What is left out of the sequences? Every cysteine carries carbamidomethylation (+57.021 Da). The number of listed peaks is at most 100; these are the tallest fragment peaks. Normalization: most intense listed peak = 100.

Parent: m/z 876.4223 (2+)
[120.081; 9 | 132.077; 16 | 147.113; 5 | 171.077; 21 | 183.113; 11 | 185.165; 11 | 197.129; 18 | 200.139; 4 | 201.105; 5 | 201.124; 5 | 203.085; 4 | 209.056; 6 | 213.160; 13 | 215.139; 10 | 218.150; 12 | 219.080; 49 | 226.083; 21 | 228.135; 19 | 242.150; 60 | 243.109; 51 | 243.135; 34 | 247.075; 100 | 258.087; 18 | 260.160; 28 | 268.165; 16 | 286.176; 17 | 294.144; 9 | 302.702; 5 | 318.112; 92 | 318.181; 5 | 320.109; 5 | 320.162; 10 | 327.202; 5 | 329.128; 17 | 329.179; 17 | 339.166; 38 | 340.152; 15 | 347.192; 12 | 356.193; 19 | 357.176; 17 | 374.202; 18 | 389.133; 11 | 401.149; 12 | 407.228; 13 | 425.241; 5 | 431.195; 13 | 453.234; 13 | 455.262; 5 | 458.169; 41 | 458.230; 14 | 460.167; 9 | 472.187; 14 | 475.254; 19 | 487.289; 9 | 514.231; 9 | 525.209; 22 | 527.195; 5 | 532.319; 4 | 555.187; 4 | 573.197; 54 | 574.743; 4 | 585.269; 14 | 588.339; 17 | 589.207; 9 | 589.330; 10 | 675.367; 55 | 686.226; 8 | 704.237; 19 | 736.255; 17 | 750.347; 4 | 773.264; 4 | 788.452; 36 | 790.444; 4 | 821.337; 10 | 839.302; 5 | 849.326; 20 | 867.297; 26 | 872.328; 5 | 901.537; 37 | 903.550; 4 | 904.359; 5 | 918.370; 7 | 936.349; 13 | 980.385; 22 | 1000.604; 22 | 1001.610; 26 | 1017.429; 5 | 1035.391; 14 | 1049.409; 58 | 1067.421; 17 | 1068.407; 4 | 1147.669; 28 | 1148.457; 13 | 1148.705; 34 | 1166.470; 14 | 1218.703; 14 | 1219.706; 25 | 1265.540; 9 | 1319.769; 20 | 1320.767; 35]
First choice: MPCAEDYLSVVLNQL
Chance of being right: 0.99
Lower-ranked matches: none close
Mods: only the fixed ones
Formula: C76H122N18O25S2
Explained intensity: 23%
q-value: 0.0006
From protein: Albumin (ALB, P02768)
Position in protein: 470-484
Taxon: Homo sapiens
Precursor neutral mass: 1750.830 Da
Marked peaks:
  260.160 y2
  374.202 y3
  487.289 y4
  389.133 b3
  460.167 b4
  589.207 b5
  704.237 b6
  867.297 b7
  980.385 b8
  1067.421 b9
  1166.470 b10
  1265.540 b11
  242.150 y2-18
  243.135 y2-17
  356.193 y3-18
  357.176 y3-17
  686.226 b6-18
  1049.409 b9-18
  1148.457 b10-18
  201.105 a2
  839.302 a7

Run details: Origin (species): Homo sapiens. Enzyme: trypsin. Precursors were fragmented using HCD; instrument: Q Exactive HF.